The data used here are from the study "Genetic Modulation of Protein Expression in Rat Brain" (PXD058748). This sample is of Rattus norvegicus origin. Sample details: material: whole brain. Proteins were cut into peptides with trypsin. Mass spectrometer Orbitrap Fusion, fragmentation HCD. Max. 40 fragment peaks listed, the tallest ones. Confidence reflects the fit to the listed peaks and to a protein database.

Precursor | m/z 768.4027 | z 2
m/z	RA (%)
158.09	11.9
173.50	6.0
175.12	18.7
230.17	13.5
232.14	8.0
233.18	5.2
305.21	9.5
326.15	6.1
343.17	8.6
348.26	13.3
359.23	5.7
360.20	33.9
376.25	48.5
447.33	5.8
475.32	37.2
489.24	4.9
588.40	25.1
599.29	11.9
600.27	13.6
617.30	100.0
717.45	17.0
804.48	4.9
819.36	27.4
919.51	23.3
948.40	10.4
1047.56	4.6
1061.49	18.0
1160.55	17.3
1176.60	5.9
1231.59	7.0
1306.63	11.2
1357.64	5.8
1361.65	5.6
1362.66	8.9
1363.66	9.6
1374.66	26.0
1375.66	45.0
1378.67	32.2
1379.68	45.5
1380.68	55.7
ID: [TMTpro]-AVIESDQEQGR (confidence 99%)
Chemical formula: C57[13C]7H107N17[15N]2O24
Calculated mass: 1534.7912 Da
Error: -0.2 ppm
Matched peaks: y1-17 158.09, y1 175.12, y2 232.14, whole tag 305.21, y3-17 343.17, a1 348.26, y3 360.20, b1 376.25, a2 447.33, b2 475.32, y4 489.24, b3 588.40, y5-18 599.29, y5-17 600.27, y5 617.30, b4 717.45, b5 804.48, y7 819.36, b6 919.51, y8 948.40, b7 1047.56, y9 1061.49, y10 1160.55, b8 1176.60